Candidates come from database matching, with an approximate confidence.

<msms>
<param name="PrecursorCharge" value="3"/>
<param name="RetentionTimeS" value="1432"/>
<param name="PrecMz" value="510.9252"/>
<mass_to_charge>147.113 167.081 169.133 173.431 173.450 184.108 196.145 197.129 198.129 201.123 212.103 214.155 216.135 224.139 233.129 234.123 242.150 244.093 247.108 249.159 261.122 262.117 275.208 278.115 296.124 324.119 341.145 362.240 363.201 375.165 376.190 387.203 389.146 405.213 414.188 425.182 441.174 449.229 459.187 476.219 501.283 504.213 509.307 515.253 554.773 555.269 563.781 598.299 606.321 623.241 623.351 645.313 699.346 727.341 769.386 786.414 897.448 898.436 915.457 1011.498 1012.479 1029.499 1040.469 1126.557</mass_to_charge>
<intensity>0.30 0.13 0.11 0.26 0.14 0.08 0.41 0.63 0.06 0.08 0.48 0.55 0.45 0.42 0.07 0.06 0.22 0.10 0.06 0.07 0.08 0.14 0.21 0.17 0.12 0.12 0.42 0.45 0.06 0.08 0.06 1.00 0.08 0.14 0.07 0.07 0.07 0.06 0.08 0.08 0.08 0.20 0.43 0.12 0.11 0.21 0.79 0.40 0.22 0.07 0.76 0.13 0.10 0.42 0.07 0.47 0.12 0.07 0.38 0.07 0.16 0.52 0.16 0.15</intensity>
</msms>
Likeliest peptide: QIYPNEYNFSKK (prob. 99%)
Modifications: none | Elemental formula: C71H103N17O21 | Calculated mass: 1529.7514 Da | Backbone bonds with an ion: 10 of 11 | From protein: Transcription antiterminator, PTS operon regulator, bglG4 (bglG4, Q184X6) | Precursor neutral mass: 1529.754 Da | Stretches of unproven order: Q1-I2
Annotated peaks:
147.113: y1 +K
275.208: y2 +K
362.240: y3 +S
509.307: y4 +F
623.351: y5 +N
786.414: y6 +Y
915.457: y7 +E
1029.499: y8 +N
515.253: y8^2
1126.557: y9 +P
563.781: y9^2
376.190: y9^3
645.313: y10^2 +Y
242.150: b2 +QI
405.213: b3 +Y
606.321: y5-NH3
769.386: y6-NH3
897.448: y7-H2O
898.436: y7-NH3
449.229: y7-H2O^2
1011.498: y8-H2O
1012.479: y8-NH3
554.773: y9-H2O^2
555.269: y9-NH3^2
224.139: b2-H2O
387.203: b3-H2O
598.299: b5-H2O
727.341: b6-H2O
214.155: a2
184.108: internal PN-CO
212.103: internal PN
216.135: internal SK
233.129: internal YP-CO
234.123: internal NF-CO
244.093: internal NE
261.122: internal YP
262.117: internal NF
278.115: internal YN
341.145: internal PNE
363.201: internal FSK
375.165: internal YPN
425.182: internal YNF

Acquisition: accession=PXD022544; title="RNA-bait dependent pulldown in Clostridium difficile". The biological source of the sample is Clostridioides difficile 630. Experimental condition: strain: 630; material: cell lysate; extract: RNA-bait pull-down eluate (streptavidin beads). enzyme=trypsin. Peptides were fragmented with HCD and the spectra were recorded on Orbitrap Fusion.